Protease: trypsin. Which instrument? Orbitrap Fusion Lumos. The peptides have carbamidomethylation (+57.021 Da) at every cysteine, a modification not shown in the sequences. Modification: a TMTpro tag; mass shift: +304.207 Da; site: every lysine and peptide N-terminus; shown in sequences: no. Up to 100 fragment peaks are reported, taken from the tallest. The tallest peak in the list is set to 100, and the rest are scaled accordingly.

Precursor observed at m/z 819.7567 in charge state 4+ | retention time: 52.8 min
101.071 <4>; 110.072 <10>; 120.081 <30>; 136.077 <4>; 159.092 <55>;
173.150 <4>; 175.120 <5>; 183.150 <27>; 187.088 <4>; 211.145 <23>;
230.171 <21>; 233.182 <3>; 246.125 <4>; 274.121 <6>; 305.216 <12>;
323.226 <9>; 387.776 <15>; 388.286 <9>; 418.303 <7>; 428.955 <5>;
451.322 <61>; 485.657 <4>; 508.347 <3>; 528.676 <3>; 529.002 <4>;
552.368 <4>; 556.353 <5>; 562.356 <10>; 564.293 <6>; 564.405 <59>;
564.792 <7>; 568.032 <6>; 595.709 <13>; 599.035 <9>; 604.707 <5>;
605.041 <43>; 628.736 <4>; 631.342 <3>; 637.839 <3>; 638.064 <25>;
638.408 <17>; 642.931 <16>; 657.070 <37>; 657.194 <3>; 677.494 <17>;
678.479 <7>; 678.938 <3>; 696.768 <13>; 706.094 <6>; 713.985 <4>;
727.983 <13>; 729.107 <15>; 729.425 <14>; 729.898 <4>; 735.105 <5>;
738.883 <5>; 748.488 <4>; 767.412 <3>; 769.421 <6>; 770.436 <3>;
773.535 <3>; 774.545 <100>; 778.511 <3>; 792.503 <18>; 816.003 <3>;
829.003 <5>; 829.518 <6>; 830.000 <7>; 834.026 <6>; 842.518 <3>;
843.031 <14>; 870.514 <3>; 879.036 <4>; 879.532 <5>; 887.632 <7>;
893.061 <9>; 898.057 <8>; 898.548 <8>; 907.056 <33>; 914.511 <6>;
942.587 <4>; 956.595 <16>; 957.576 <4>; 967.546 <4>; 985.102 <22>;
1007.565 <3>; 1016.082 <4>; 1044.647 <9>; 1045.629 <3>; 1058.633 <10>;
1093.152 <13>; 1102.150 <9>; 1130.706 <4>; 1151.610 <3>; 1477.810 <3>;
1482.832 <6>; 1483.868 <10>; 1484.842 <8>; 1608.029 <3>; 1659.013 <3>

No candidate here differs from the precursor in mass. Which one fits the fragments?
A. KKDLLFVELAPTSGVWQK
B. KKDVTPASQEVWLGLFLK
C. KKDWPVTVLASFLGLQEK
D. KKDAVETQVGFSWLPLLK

D; KKDAVETQVGFSWLPLLK. The number of matched b and y ions is 3 for A, 4 for B, 5 for C and 24 for D.

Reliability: near certain, 99%
Peaks accounted for:
ion	m/z
y_1	451.322
y_2	564.405
y_3	677.494
y_4	774.545
y_4^2+	387.776
y_5	887.632
b_3^2+	642.931
b_3^3+	428.955
b_5^2+	727.983
b_5^3+	485.657
b_6^2+	792.503
b_6^3+	528.676
b_7^2+	843.031
b_7^3+	562.356
b_8^2+	907.056
b_8^3+	605.041
b_9^2+	956.595
b_9^3+	638.064
b_10^2+	985.102
b_10^3+	657.070
b_11^2+	1058.633
b_11^3+	706.094
b_12^2+	1102.150
b_12^3+	735.105
b_7-H2O^2+	834.026
b_8-H2O^2+	898.057
b_8-NH3^2+	898.548
b_12-H2O^2+	1093.152
int(LP-CO)	183.150
int(LP)	211.145
int(SW-CO)	246.125
int(SW)	274.121
imm Q	101.071
imm F	120.081
imm W	159.092
tag ion	305.216